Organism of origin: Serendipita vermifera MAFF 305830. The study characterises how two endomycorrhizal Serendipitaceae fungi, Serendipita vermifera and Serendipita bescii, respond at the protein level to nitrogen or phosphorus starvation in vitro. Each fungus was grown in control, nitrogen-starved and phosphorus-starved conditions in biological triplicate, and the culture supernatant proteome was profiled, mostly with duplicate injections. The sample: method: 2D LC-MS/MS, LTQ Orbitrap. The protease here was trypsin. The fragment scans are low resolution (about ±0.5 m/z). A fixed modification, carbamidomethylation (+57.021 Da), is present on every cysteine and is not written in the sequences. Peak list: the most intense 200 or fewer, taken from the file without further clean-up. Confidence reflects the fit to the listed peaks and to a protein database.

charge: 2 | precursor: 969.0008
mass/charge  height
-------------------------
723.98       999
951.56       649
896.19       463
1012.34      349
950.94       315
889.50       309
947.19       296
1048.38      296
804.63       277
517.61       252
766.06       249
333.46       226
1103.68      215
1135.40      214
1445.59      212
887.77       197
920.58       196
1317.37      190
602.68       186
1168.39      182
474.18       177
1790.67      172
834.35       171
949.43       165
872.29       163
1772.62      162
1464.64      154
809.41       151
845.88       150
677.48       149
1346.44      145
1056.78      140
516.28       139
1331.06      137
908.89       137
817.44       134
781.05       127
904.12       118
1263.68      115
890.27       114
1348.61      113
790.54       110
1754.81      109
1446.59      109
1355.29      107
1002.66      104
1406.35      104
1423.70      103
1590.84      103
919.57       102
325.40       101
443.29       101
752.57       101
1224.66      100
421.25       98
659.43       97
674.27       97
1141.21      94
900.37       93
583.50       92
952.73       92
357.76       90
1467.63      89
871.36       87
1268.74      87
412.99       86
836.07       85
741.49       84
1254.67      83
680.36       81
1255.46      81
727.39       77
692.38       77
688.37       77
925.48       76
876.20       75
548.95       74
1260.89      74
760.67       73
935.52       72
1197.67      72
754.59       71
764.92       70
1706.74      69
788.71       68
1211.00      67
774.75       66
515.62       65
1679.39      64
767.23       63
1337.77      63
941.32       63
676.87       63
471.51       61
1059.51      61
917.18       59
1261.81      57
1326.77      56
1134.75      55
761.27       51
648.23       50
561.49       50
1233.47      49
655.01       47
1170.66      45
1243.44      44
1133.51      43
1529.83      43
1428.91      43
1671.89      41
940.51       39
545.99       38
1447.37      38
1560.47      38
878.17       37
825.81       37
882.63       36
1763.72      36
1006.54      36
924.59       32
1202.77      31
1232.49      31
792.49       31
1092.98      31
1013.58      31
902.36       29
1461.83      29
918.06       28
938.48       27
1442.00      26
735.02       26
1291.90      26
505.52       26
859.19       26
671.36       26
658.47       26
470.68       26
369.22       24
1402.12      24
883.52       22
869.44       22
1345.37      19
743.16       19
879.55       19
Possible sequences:
- SCIIDSGTTLVIGDTASVK	99%
Modifications: only the fixed ones
Elemental formula: C81H141N21O31S
Calculated monoisotopic mass: 1935.9823 Da
Explained intensity: 14%
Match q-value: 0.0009
Protein match: Peptidase A1 domain-containing protein (M408DRAFT_297436, A0A0C2WXA8)
Neutral mass: 1935.987 Da
Peak assignments: 889.50 (y9) | 1048.38 (b10) | 1103.68 (y11) | 474.18 (b4) | 1790.67 (b18) | 834.35 (b8) | 677.48 (y7) | 1348.61 (y14) | 790.54 (y8) | 1002.66 (y10) | 871.36 (y9-H2O) | 925.48 (y18(2+)) | 935.52 (b9) | 648.23 (a6) | 1671.89 (y17-H2O)